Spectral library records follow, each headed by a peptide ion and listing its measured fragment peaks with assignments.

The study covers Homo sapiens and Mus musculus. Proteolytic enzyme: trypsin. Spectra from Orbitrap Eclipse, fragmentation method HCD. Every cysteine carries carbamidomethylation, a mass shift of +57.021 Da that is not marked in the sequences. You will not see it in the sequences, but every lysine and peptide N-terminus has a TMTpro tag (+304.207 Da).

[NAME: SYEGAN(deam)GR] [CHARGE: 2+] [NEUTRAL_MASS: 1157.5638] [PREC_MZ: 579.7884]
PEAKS
135.329|2
150.852|2
152.268|2
158.092|8 <y1-NH3>
163.246|2
171.196|2
171.415|2
175.119|16 <y1>
181.468|2
181.472|14
181.479|54
191.447|2
198.087|3
205.063|2
205.096|2
207.124|2
215.114|8 <y2-NH3>
216.098|2
217.831|2
230.170|7
232.131|2
232.140|100 <y2>
232.149|2
232.177|2
233.180|4
243.395|2
256.140|3
258.119|3
266.426|2
274.480|2
301.162|6
305.214|4 <intact tag>
312.131|4
329.157|4 <y3-H2O>
330.141|6 <y3-NH3>
347.167|10 <y3>
375.236|3
376.252|3
381.187|2
392.247|6 <b1>
417.106|2
418.204|2 <y4>
426.793|2
475.226|7 <y5>
491.277|3
547.787|3
549.377|2
555.309|5 <b2>
559.283|3
613.387|2
615.320|6
684.352|6 <b3>
741.372|5 <b4>
812.408|4 <b5>
876.420|2
890.421|2
891.420|3
927.434|8 <b6>
985.437|2
997.434|5
998.434|7
1001.442|5
1002.446|10
1003.451|11
$$$$
Chance of being right: 99%